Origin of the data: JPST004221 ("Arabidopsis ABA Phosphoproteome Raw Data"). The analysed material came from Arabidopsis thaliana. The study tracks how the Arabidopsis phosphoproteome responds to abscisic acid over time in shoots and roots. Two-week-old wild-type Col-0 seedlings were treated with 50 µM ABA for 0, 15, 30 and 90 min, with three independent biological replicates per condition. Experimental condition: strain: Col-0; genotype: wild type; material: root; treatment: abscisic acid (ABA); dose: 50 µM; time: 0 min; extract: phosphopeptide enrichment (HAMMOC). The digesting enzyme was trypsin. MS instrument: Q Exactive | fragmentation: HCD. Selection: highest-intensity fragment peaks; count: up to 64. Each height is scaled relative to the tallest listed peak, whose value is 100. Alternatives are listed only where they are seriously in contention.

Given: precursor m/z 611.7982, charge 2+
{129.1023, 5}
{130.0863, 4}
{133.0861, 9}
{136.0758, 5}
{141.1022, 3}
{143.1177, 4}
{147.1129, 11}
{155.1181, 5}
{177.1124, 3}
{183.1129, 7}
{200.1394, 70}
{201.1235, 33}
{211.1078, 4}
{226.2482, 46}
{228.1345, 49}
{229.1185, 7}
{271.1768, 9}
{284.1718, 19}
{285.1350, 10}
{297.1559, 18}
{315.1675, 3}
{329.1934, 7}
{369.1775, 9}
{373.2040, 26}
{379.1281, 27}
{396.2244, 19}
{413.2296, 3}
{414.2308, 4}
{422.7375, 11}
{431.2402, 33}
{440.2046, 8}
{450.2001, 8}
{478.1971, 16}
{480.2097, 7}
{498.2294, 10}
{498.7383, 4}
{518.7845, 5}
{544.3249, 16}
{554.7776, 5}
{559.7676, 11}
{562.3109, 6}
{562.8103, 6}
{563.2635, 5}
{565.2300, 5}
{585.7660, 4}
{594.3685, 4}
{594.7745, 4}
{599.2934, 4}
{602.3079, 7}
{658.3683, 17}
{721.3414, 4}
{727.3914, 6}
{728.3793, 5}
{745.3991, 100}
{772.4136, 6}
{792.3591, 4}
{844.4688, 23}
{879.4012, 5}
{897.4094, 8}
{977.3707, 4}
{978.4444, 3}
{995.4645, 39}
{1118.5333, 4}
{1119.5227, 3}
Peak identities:
147.11 y1 +K
284.17 y2 +H
431.24 y3 +F
544.32 y4 +I
658.37 y5 +N
745.40 y6 +S
373.20 y6²⁺
844.47 y7 +V
422.74 y7²⁺
995.46 y8 +C(+47.98)
498.23 y8²⁺
554.78 y9²⁺ +L
228.13 b2 +NL
379.13 b3 +C(+47.98)
478.20 b4 +V
565.23 b5 +S
792.36 b7 +NI
129.10 y1-H2O
130.09 y1-NH3
413.23 y3-H2O
727.39 y6-H2O
728.38 y6-NH3
978.44 y8-NH3
211.11 b2-NH3
200.14 a2
450.20 a4
285.14 int(FH)
297.16 int(SNI-H2O)
315.17 int(SNI)
Leading candidate: NLC(+47.98)VSNIFHK (90%)
Formula: C52H83N15O17S | Calculated monoisotopic mass: 1221.5812 Da | Error: +0.5 ppm | Intensity explained: 66% | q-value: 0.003 | Observed mass: 1221.582 Da